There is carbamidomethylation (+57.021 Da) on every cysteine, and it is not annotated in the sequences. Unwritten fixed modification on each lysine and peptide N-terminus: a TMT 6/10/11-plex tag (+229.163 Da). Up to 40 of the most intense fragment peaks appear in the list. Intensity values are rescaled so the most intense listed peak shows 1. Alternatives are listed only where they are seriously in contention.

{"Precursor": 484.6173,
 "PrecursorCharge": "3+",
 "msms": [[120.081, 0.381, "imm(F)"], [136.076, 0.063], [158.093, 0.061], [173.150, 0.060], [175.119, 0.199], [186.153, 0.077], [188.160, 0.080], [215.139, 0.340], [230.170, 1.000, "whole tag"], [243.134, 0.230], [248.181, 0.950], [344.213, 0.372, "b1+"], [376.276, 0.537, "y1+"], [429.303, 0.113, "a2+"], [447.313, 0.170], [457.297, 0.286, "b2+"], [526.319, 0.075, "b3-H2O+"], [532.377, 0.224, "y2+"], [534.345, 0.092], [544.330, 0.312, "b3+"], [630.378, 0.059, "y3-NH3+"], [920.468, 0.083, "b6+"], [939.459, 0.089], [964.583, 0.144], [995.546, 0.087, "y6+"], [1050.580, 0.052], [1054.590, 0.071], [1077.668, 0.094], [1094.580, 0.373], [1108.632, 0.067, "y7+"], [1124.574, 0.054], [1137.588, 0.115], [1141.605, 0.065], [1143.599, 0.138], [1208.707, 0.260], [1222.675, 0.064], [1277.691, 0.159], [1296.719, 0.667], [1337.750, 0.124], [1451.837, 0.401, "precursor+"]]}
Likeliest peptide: NISFNDRK [confident]
Mods: only the fixed ones
Molecular formula: C58[13C]8H108N16[15N]2O18
Precursor error: +0.2 ppm
Matched intensity: 45%
Backbone bonds with an ion: 5 of 7
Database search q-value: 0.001

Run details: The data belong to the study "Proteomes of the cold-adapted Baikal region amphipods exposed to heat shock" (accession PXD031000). Recorded for this sample: organism: Eulimnogammarus verrucosus; material: whole body; mixed conditions: heat shock (24.6 °C, 24 h), control 6 °C before and after exposition, pooled reference. Digested with trypsin. MS/MS acquired on Q Exactive. The software merged each recognised isotope cluster into one peak at charge 1.